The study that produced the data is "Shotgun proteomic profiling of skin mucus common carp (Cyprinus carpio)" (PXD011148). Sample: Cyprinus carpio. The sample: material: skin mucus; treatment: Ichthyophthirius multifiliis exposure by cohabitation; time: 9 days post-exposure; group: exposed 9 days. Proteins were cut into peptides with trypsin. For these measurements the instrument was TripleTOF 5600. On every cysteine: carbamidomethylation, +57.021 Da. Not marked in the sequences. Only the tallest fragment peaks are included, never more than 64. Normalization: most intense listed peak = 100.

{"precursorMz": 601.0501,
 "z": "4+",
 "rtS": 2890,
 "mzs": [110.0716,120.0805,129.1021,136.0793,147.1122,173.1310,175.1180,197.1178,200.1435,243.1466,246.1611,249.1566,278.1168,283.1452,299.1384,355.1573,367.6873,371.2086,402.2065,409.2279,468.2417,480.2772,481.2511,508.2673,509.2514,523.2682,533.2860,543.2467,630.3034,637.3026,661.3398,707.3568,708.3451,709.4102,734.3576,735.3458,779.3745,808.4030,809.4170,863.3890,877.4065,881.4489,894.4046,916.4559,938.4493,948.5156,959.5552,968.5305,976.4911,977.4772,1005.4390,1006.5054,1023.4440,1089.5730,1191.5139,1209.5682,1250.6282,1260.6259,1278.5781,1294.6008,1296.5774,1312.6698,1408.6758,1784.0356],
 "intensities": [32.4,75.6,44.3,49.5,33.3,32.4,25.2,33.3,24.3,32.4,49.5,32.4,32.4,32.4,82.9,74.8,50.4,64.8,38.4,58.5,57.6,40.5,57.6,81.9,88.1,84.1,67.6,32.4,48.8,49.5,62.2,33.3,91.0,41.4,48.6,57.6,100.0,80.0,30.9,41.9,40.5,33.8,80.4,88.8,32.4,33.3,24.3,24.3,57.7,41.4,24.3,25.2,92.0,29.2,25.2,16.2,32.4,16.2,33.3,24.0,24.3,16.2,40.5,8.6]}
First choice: QLFHPEQLISGKEDAANNYAR
Certainty: firm
Elemental formula: C105H161N31O34
Calculated monoisotopic mass: 2400.1822 Da
Precursor error: -4.5 ppm
Explained intensity: 48%
Cleavages seen: 9 of 20
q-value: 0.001
Measured neutral mass: 2400.171 Da
Ions assigned: Imm-H 110.0716; Imm-F 120.0805; y(1) 175.1180; int PEQ 355.1573; b(6)-H2O++ 367.6873; b(3)-H2O 371.2086; int PEQL 468.2417; b(4)-H2O 508.2673; b(4)-NH3 509.2514; y(4) 523.2682; y(5) 637.3026; y(6) 708.3451; b(6)-H2O 734.3576; b(6)-NH3 735.3458; y(7) 779.3745; b(7)-NH3 863.3890; y(8) 894.4046; y(17)++ 938.4493; b(8)-NH3 976.4911; y(9)-H2O 1005.4390; y(9) 1023.4440; b(9)-NH3 1089.5730; y(12)-NH3 1278.5781; y(13) 1408.6758